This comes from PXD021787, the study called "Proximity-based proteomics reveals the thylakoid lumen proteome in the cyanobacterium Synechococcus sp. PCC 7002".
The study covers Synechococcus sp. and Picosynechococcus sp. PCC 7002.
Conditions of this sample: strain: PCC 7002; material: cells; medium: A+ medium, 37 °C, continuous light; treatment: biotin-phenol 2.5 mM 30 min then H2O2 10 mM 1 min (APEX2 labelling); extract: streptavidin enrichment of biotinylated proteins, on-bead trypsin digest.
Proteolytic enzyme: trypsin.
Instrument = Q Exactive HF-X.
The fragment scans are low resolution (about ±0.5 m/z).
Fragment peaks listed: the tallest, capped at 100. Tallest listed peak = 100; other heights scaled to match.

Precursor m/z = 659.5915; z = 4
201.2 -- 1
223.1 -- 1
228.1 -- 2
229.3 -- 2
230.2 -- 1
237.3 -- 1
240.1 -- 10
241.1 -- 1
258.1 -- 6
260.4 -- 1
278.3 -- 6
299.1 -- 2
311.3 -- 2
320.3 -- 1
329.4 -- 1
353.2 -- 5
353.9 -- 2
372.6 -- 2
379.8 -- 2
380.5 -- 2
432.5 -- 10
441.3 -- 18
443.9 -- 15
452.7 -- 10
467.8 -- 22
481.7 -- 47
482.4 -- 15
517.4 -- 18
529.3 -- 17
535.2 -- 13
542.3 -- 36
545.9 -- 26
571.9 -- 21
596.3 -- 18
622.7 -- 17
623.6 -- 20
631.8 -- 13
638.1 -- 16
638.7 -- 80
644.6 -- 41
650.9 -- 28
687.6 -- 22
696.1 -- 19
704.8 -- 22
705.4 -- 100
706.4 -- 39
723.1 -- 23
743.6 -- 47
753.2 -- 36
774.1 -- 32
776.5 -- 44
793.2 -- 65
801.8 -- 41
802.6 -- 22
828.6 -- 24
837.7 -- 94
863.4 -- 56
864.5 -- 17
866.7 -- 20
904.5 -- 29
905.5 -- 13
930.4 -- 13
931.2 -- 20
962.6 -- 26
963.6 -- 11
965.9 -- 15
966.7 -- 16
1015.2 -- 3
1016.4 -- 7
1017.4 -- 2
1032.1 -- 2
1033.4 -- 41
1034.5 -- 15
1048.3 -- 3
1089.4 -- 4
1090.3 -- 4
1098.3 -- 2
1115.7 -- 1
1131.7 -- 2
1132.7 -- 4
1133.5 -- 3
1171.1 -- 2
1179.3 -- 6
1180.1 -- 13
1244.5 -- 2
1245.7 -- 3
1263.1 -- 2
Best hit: N(+0.98)GVHIIDLVQTAQLVEQAYTYMK (0.90)
Chemical formula: C118H187N29O37S
Monoisotopic mass: 2634.3363 Da
Share of listed intensity explained: 64%
Backbone bonds with an ion: 14 of 22
Source protein: Small ribosomal subunit protein uS2 (rpsB, B1XQQ1)
Position in protein: 36-58
Measured neutral mass: 2634.337 Da
Stretches of unproven order: N1-L8, M22-K23
Fragment ions: y2 278.3; y5++ 353.2; b8++ 432.5; y3 441.3; y7++ 452.7; b9++ 481.7; y8++ 517.4; y4 542.3; b10++ 545.9; b11++ 596.3; b12++ 631.8; b13++ 696.1; y5 705.4; y5 13C 706.4; y12++ 723.1; b14-H2O++ 743.6; y6 776.5; b15-H2O++ 793.2; b15++ 801.8; y14-H2O++ 828.6; y14++ 837.7; b8 863.4; b8 13C 864.5; b16++ 866.7; y7 904.5; y7 13C 905.5; b17++ 930.4; b9 962.6; b9 13C 963.6; b18++ 965.9; y8-NH3 1016.4; y8-NH3 13C 1017.4; y8 1033.4; y8 13C 1034.5; b20-H2O++ 1089.4; b20++ 1098.3; y9 1132.7; y9 13C 1133.5